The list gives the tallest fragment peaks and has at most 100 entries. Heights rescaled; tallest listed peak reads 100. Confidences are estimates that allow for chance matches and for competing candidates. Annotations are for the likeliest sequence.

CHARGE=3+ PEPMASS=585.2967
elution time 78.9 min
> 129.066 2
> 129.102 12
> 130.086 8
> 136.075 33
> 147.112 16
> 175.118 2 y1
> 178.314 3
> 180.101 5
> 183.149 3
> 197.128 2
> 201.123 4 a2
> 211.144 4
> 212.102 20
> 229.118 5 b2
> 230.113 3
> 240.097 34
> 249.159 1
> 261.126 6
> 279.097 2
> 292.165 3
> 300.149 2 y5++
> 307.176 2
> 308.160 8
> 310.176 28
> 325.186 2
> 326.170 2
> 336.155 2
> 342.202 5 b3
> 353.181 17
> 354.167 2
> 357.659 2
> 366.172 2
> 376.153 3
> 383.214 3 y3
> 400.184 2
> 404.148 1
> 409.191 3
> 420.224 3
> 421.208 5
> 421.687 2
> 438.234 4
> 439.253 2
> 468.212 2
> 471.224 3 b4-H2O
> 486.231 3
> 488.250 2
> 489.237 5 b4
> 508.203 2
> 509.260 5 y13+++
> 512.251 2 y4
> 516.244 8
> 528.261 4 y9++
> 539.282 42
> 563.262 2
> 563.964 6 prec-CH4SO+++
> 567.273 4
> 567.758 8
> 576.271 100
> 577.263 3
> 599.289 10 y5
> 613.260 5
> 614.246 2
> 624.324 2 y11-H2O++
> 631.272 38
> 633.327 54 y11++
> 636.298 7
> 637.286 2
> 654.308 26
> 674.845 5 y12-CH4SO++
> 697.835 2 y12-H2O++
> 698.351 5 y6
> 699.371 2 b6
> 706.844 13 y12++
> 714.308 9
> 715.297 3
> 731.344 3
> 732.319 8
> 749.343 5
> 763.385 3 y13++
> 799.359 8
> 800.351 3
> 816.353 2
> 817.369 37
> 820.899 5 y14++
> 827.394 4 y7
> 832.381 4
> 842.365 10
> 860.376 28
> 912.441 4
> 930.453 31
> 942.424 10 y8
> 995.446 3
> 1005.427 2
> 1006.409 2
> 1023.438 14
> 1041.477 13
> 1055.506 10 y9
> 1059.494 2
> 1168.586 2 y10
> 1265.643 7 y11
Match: LDIM[+15.9949]PLLDEVSEHAR
ID confidence: firm
Mods: oxidation on M4
Chemical formula: C75H124N20O26S
Theoretical neutral mass: 1752.8716 Da
Mass error: -1.9 ppm
Explained intensity: 20%
Bonds covered: 13 of 14
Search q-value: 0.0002
Measured neutral mass: 1752.868 Da

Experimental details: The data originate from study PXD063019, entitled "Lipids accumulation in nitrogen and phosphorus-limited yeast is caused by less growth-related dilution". The study covers Yarrowia lipolytica and Rhodotorula toruloides. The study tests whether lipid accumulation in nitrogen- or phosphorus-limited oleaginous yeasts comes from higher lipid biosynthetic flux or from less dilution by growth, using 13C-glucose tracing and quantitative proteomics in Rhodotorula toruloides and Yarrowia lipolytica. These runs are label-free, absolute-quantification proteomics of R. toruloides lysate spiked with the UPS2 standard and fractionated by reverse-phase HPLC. Sample details: strain: IFO0880; material: cells; method: label-free data-dependent acquisition, Orbitrap Fusion Lumos. Proteins were digested with trypsin. The fragmentation method was HCD.